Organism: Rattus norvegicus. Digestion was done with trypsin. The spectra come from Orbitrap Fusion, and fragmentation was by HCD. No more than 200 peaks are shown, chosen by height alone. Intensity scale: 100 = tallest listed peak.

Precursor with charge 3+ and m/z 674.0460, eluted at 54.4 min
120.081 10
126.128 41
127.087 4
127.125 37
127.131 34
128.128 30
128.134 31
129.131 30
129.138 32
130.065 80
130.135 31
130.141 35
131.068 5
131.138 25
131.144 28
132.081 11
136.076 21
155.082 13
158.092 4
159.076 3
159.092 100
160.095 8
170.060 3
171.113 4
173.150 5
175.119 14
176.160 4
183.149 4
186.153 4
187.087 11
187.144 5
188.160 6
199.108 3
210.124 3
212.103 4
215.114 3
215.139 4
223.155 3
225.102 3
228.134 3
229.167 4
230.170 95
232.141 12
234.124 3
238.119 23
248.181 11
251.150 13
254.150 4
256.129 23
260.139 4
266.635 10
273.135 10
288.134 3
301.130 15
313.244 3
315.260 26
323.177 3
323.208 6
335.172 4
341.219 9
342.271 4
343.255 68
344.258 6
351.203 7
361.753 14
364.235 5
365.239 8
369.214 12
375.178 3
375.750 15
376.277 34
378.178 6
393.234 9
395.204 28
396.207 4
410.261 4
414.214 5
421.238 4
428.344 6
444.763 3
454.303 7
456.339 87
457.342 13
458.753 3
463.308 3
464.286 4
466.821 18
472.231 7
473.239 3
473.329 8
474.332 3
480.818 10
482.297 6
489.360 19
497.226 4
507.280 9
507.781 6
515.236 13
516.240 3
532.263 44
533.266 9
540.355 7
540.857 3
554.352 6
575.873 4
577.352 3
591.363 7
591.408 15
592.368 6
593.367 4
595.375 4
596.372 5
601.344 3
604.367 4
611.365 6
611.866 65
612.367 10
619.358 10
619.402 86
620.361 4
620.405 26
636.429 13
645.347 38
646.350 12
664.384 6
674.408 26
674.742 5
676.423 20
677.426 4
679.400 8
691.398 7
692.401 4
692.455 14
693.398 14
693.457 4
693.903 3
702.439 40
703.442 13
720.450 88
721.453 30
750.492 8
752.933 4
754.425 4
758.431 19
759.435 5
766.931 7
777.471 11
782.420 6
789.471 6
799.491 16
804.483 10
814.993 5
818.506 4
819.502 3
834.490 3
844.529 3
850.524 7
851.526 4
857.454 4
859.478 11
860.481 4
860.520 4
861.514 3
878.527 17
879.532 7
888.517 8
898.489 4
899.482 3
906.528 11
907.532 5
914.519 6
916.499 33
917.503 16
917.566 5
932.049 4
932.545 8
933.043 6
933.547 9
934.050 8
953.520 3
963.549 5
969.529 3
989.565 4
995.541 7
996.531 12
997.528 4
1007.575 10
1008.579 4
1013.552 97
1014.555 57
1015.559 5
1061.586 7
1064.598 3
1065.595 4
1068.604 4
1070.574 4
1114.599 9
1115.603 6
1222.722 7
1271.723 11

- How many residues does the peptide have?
  Number of residues: 15.

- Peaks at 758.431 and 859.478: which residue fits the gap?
  Observed 101.047, residue mass 101.048, matched to threonine (T).

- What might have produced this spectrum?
  (+229.16)-ILYTWTPGTLLHYGR [very high, 99%]

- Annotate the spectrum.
  m/z 175.119: y1
m/z 232.141: y2
m/z 395.204: y3
m/z 532.263: y4
m/z 266.635: y4++
m/z 645.347: y5
m/z 323.177: y5++
m/z 758.431: y6
m/z 859.478: y7
m/z 916.499: y8
m/z 458.753: y8++
m/z 1013.552: y9
m/z 507.280: y9++
m/z 1114.599: y10
m/z 343.255: b1
m/z 456.339: b2
m/z 619.402: b3
m/z 720.450: b4
m/z 906.528: b5
m/z 1007.575: b6
m/z 158.092: y1-NH3
m/z 215.114: y2-NH3
m/z 378.178: y3-NH3
m/z 515.236: y4-NH3
m/z 421.238: y7-H2O++
m/z 898.489: y8-H2O
m/z 899.482: y8-NH3
m/z 995.541: y9-H2O
m/z 996.531: y9-NH3
m/z 702.439: b4-H2O
m/z 888.517: b5-H2O
m/z 989.565: b6-H2O
m/z 315.260: a1
m/z 428.344: a2
m/z 591.408: a3
m/z 692.455: a4
m/z 127.087: internal PG-CO
m/z 155.082: internal PG
m/z 159.076: internal GT
m/z 171.113: internal TP-CO
m/z 187.144: internal TL-CO
m/z 199.108: internal TP
m/z 215.139: internal TL
m/z 223.155: internal LH-CO
m/z 238.119: internal TPG-H2O
m/z 251.150: internal LH
m/z 256.129: internal TPG
m/z 260.139: internal TW-CO
m/z 273.135: internal HY-CO
m/z 288.134: internal TW
m/z 301.130: internal HY
m/z 364.235: internal LLH
m/z 369.214: internal PGTL
m/z 414.214: internal LHY
m/z 482.297: internal PGTLL
m/z 619.358: internal PGTLLH
m/z 136.076: imm(Y)
m/z 159.092: imm(W)
m/z 230.170: whole tag
m/z 126.128: tag reporter
m/z 127.125: tag reporter
m/z 127.131: tag reporter
m/z 128.128: tag reporter
m/z 128.134: tag reporter
m/z 129.131: tag reporter
m/z 129.138: tag reporter
m/z 130.135: tag reporter
m/z 130.141: tag reporter
m/z 131.138: tag reporter
m/z 131.144: tag reporter
m/z 160.095: imm(W) M+1
m/z 344.258: b1 M+1
m/z 396.207: y3 M+1
m/z 457.342: b2 M+1
m/z 507.781: y9++ M+1
m/z 516.240: y4-NH3 M+1
m/z 533.266: y4 M+1
m/z 620.361: internal PGTLLH M+1
m/z 620.405: b3 M+1
m/z 646.350: y5 M+1
m/z 693.457: a4 M+1
m/z 703.442: b4-H2O M+1
m/z 721.453: b4 M+1
m/z 759.435: y6 M+1
m/z 860.481: y7 M+1
m/z 907.532: b5 M+1
m/z 917.503: y8 M+1
m/z 997.528: y9-NH3 M+1
m/z 1008.579: b6 M+1
m/z 1014.555: y9 M+1
m/z 1015.559: y9 M+2
m/z 1115.603: y10 M+1
Probably co-isolated: (+229.16)-YK(+229.16)PLFDYFIK(+229.16) (3+), giving y1 376.277, y2 489.360, y3 636.429, b2 750.492, y4 799.491, y5 914.519, y6 1061.586, b6 1222.722, y8 1271.723